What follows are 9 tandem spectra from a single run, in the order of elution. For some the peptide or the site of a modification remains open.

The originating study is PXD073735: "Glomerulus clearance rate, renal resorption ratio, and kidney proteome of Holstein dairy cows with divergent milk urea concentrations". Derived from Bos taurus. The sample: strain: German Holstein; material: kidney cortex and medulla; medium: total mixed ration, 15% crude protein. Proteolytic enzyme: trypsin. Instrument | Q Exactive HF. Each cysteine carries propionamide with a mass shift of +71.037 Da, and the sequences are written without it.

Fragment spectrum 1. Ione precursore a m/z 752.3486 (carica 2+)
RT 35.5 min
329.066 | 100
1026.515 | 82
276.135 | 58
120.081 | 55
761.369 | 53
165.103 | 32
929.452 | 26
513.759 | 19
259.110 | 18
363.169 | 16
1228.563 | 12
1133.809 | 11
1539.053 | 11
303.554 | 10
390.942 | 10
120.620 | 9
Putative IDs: {"FQSDPPAPSDDSIK": "90%"}
Assigned peaks:
120.081: imm. F
259.110: b2-NH3
276.135: b2
363.169: b3
513.759: y10²⁺
761.369: y7
929.452: y9
1026.515: y10
1228.563: y12

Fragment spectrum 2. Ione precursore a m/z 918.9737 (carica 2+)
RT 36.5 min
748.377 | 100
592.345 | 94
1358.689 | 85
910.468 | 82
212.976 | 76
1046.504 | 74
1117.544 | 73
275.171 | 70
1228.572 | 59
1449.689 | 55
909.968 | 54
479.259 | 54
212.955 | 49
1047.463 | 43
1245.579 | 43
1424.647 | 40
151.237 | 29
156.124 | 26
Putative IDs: {"EIVHLQAGQCGNQIGAK": "45%", "EIVHIQAGQCGNQIGAK": "45%"}
I/L variants: identical fragment masses.
Assigned peaks, taking the likeliest candidate:
275.171: y3
479.259: b4
592.345: b5
748.377: y14²⁺
909.968: prec-H2O²⁺
910.468: prec-NH3²⁺
1046.504: y10
1117.544: y11
1228.572: y12-NH3
1358.689: y13
1449.689: b13

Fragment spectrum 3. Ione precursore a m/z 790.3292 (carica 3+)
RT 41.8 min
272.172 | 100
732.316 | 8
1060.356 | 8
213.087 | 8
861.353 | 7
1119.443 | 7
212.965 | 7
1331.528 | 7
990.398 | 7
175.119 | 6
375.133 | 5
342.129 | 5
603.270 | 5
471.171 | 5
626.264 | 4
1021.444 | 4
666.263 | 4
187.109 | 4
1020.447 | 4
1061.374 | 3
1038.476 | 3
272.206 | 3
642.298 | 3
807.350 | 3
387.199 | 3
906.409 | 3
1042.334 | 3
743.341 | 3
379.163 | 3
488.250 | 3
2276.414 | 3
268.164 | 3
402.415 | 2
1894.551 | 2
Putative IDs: {"VSVCAETYNPDEEEEDTDPR": "99%"}
Protein: cAMP-dependent protein kinase type II-alpha regulatory subunit (PRKAR2A, P00515)
Assigned peaks:
175.119: y1
187.109: b2
213.087: PD internal
268.164: b3-H2O
272.172: y2
342.129: PDE internal
375.133: CAE internal
379.163: TYN internal
387.199: y3
471.171: PDEE internal
488.250: y4
603.270: y5
642.298: b6-H2O
666.263: y11²⁺
732.316: y6
743.341: b7-H2O
861.353: y7
906.409: b8-H2O
990.398: y8
1020.447: b9-H2O
1021.444: b9-NH3
1038.476: b9
1119.443: y9
1331.528: y11

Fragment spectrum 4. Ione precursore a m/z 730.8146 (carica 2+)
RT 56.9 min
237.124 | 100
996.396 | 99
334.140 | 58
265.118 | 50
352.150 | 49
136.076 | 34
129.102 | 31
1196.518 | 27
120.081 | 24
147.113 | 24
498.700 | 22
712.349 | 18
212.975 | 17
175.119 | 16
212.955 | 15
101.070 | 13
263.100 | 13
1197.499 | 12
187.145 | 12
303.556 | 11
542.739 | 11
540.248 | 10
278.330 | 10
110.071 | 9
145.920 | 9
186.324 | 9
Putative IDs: {"TYSLPEDDDFMK": "90%"}
Protein: Coiled-coil domain-containing protein 93 (CCDC93, A0AAA9RRF6)
Assigned peaks:
120.081: imm. F
129.102: y1-H2O
136.076: imm. Y
147.113: y1
237.124: a2
263.100: DF internal
265.118: b2
334.140: b3-H2O
352.150: b3
498.700: y8²⁺
540.248: y4
996.396: y8
1196.518: y10

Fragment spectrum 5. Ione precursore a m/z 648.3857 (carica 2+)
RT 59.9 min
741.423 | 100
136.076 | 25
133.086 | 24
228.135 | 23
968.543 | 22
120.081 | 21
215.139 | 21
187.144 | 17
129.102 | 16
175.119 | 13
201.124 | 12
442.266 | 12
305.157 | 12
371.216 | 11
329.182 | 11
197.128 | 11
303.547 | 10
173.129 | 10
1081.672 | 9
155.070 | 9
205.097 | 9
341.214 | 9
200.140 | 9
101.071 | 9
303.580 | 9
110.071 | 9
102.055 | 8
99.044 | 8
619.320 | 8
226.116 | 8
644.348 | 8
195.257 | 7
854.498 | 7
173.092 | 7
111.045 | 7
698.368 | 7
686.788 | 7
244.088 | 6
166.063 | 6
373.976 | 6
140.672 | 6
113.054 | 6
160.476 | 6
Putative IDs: {"ITLNLPASTPLR": "90%"}
Assigned peaks:
175.119: y1
187.144: a2
197.128: b2-H2O
215.139: b2
329.182: TLN internal
371.216: y7²⁺
442.266: b4
741.423: y7
968.543: y9

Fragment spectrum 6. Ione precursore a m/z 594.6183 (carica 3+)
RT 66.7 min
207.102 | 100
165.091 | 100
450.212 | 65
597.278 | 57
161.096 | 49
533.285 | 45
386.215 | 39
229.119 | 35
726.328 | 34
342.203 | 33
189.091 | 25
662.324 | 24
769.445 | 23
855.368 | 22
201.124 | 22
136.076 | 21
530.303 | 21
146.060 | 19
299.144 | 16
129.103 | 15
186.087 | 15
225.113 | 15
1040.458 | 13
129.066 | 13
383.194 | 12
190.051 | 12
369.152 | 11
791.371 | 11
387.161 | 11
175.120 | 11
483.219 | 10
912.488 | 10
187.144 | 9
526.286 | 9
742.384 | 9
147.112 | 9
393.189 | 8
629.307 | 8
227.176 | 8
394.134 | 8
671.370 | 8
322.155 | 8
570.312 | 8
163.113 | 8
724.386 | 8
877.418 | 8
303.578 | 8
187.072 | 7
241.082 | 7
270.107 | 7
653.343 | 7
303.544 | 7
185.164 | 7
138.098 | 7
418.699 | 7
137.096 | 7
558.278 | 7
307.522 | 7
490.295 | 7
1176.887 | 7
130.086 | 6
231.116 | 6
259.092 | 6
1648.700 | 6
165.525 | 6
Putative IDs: {"LDILDTAGQEEFGAM[Oxidation]R": "99%"}
Assigned peaks:
175.120: y1
201.124: a2
229.119: b2
299.144: y5²⁺
322.155: y2
342.203: b3
386.215: y4-CH4SO
393.189: y3
450.212: y4
483.219: y8-H2O²⁺
533.285: y5-CH4SO
570.312: b5
597.278: y5
653.343: b6-H2O
662.324: y6-CH4SO
671.370: b6
724.386: b7-H2O
726.328: y6
742.384: b7
791.371: y7-CH4SO
855.368: y7
1040.458: y9

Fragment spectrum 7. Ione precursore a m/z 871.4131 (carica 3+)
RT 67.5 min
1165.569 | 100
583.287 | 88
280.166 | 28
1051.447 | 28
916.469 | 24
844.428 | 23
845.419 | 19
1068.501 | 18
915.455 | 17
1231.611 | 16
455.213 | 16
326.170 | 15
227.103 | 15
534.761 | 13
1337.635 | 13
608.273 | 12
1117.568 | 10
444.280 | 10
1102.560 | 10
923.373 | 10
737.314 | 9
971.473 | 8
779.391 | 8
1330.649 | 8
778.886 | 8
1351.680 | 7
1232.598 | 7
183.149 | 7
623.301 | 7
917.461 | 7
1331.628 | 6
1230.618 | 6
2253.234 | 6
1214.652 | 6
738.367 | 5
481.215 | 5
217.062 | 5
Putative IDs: {"FAM[Oxidation]ELEGEQPLSVPPSTNSMLYR": "90%"}
Protein: Delta-1-pyrroline-5-carboxylate dehydrogenase, mitochondrial (ALDH4A1, A7YWE4)
Assigned peaks:
326.170: y5-H2O²⁺
534.761: y9²⁺
583.287: y10²⁺
608.273: b5
737.314: b6
845.419: y15²⁺
923.373: b8
971.473: y8
1051.447: b9
1068.501: y9
1165.569: y10
1351.680: y12

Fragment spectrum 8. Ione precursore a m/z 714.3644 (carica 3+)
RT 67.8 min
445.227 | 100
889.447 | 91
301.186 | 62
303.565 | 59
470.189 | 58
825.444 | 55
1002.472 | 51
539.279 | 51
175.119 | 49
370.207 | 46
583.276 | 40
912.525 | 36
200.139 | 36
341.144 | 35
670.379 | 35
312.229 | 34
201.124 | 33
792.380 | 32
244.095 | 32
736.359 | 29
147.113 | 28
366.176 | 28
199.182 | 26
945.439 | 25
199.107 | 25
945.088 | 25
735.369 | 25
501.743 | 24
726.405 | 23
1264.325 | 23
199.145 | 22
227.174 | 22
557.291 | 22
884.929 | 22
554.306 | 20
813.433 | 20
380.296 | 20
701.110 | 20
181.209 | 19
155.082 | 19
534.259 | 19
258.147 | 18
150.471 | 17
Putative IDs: {"SGLGELILPENEPGSSIM[Oxidation]PGK": "90%"}
Protein: Fumarate hydratase, mitochondrial (FH, Q148D3)
Assigned peaks:
147.113: y1
258.147: b3
301.186: y3
341.144: PEN internal
445.227: y9²⁺
470.189: PENE internal
539.279: b6-H2O
557.291: b6
670.379: b7
735.369: y7
736.359: y14²⁺
792.380: y8
825.444: y9-CH4SO
889.447: y9

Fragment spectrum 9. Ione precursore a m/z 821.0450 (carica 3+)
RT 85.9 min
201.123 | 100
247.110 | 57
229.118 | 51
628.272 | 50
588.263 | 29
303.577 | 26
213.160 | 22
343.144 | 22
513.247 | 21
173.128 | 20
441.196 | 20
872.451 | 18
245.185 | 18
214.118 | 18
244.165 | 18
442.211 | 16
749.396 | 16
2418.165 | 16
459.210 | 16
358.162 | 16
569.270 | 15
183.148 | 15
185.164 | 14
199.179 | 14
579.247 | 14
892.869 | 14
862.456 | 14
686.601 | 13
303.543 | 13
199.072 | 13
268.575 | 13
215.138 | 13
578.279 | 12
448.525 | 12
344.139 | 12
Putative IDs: {"DIETFYNTTVEEM[Oxidation]PMNVADLI": "85%"}
Protein: Eukaryotic initiation factor 4A-II (EIF4A2, Q3SZ65)
Assigned peaks:
201.123: a2
229.118: b2
245.185: y2
343.144: PMN internal
358.162: b3
441.196: b4-H2O
442.211: PMNV internal
459.210: b4
513.247: PMNVA internal
588.263: b5-H2O
628.272: PMNVAD internal
872.451: y8